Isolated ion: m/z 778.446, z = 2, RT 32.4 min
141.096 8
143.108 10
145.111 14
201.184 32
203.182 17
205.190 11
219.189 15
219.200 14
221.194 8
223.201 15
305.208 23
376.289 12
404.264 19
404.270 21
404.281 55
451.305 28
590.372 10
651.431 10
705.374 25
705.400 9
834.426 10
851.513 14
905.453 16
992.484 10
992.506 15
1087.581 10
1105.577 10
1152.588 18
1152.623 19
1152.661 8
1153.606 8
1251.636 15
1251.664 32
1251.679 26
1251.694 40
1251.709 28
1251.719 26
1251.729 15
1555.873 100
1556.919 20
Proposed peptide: [iTRAQ8plex]-VWDEASLK[iTRAQ8plex]
Confidence: 0.99
Other contenders: none close
Explained intensity: 22%
Bond coverage: 6 of 7
Protein match: L-serine deaminase (SDSL, A0ABI7XTK5)
Organism: Felis catus
Measured neutral mass: 1554.877 Da
Order not fixed by the main ion series: W2-D3
Peaks accounted for: 651.431 is y3, 851.513 is y5, 1152.623 is y7, 404.281 is b1, 705.400 is b3, 834.426 is b4, 905.453 is b5, 992.506 is b6, 1105.577 is b7, 1087.581 is b7-H2O, 376.289 is a1

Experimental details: The sample was obtained from Felis catus. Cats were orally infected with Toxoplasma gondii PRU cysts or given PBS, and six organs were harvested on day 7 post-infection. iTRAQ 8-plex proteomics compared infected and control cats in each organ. The sample: time: 7 days post-infection. Enzymatic digestion was performed using trypsin. The measurements were made on TripleTOF 5600.